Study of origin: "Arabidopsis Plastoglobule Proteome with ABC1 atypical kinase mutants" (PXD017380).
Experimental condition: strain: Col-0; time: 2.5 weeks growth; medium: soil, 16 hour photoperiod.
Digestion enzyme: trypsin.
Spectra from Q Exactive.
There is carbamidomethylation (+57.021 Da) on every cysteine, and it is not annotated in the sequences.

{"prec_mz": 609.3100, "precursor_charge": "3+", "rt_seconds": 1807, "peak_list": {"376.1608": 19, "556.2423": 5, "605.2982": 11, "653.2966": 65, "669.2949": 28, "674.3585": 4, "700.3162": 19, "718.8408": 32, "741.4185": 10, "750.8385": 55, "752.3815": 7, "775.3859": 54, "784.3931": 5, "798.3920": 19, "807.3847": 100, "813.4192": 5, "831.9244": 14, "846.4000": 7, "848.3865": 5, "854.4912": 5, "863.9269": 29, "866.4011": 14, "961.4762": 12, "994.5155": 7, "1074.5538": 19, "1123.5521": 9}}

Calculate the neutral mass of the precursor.
By the relation M = (m/z − 1.00728) × 3, M is 1824.908 Da.

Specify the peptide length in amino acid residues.
Peptide length = 15 residues.

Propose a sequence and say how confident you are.
  VLLTM[+15.9949]EEKNVPYDMK 99%

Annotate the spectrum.
807.38: y13^2, 653.30: y5, 750.84: y12^2, 775.39: y13-CH4SO^2, 718.84: y12-CH4SO^2, 863.93: y14^2, 700.32: y11^2, 1074.55: b9, 376.16: y3-NH3, 831.92: y14-CH4SO^2, 866.40: y7, 1123.55: y9, 994.52: y8, 848.39: y7-H2O, 556.24: y4

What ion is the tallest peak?
m/z 807.3847 is identified as y13^2, representing the last 13 residues (LTMEEKNVPYDMK), charge 2+.

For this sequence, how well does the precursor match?
m/z calculated: 609.3073. Resulting error: +4.4 ppm.